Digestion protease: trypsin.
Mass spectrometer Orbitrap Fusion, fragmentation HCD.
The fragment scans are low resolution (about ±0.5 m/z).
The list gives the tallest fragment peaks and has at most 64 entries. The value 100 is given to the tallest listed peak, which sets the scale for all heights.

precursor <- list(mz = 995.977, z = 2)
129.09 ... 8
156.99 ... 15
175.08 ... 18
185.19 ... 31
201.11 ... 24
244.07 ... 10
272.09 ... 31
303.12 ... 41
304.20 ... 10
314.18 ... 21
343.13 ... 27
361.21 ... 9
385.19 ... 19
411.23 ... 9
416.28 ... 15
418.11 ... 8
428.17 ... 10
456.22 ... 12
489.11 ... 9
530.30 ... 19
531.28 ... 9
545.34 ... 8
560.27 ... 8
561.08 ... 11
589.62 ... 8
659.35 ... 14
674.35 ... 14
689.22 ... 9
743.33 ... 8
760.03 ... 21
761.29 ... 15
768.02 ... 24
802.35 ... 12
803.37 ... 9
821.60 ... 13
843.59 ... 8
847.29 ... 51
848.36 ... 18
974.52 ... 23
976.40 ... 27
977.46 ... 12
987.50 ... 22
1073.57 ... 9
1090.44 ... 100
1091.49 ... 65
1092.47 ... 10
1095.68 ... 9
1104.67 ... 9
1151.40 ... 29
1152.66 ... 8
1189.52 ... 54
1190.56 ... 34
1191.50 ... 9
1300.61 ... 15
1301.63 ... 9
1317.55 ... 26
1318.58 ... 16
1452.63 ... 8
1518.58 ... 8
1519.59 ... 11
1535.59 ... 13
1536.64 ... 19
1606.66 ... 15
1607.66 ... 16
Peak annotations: 1090.44 = y10, 1091.49 = y10 13C, 1189.52 = y11, 847.29 = y8, 303.12 = y3, 1190.56 = y11 13C, 185.19 = b2, 976.40 = y9, 1317.55 = y12, 314.18 = b3, 385.19 = b4, 530.30 = y5, 175.08 = y1, 848.36 = y8 13C, 1607.66 = y14 13C, 1318.58 = y12 13C, 1606.66 = y14, 416.28 = y4, 1300.61 = y12-NH3, 156.99 = a2 or y1-H2O, 674.35 = b6, 659.35 = y6, 1535.59 = y13, 977.46 = y9 13C, 456.22 = b5, 802.35 = b7, 428.17 = a5, 1301.63 = y12-NH3 13C, 1518.58 = y13-NH3, 743.33 = y7-NH3
Sequences that fit:
1) IAEAAW[Dioxidation]QVNESTENIGAR, 0.90
Mods: dioxidation on W6
Elemental formula: C83H131N25O32
Share of listed intensity explained: 62%
Residues the ladder does not order: I1-A2, S11-T12, G16-A17